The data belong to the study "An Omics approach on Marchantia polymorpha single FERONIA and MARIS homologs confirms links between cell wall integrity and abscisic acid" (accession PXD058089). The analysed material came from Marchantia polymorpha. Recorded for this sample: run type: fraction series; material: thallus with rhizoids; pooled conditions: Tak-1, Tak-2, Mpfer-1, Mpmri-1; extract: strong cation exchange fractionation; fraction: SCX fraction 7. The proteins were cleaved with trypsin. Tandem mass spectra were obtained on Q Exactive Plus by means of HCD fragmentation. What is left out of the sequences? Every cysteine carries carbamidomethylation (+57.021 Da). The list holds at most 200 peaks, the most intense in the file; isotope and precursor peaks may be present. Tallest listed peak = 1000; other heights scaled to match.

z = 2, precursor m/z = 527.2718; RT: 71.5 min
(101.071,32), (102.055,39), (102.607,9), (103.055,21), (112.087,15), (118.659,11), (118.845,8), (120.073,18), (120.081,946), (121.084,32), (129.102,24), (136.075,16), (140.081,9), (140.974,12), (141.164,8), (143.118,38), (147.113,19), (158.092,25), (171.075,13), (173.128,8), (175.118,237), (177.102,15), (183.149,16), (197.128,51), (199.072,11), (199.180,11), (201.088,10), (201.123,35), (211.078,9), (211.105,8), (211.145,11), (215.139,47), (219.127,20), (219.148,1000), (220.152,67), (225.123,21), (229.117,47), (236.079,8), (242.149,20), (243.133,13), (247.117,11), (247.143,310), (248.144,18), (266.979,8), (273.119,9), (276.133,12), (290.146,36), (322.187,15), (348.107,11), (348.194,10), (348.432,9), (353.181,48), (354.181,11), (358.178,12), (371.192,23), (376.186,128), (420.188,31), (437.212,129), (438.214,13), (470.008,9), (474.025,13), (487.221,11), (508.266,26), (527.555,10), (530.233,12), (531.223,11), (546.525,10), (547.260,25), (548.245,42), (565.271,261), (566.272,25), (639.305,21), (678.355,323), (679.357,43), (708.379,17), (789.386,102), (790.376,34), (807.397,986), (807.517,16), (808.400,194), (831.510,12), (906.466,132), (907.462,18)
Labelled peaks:
175.118 y1
290.146 y2
437.212 y3
565.271 y4
678.355 y5
807.397 y6
906.466 y7
247.143 b2
376.186 b3
158.092 y1-NH3
273.119 y2-NH3
420.188 y3-NH3
547.260 y4-H2O
548.245 y4-NH3
789.386 y6-H2O
790.376 y6-NH3
358.178 b3-H2O
219.148 a2
348.194 a3
201.123 internal VE-CO
215.139 internal EI-CO
225.123 internal EI-H2O
229.117 internal VE
242.149 internal IQ
243.133 internal EI
276.133 internal QF
353.181 internal EIQ-H2O
371.192 internal EIQ
101.071 immonium Q
102.055 immonium E
112.087 immonium R-NH3
120.081 immonium F
121.084 immonium F iso1
220.152 a2 iso1
248.144 b2 iso1
354.181 internal EIQ-H2O iso1
438.214 y3 iso1
566.272 y4 iso1
679.357 y5 iso1
808.400 y6 iso1
907.462 y7 iso1
Interpretation: FVEIQFDR 0.99
Precursor error: -0.0 ppm
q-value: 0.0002
Source protein: Uncharacterized protein (AXG93_4225s1010, A0A176WRP2)
Protein's organism: Marchantia polymorpha
Precursor neutral mass: 1052.529 Da
Stretches of unproven order: none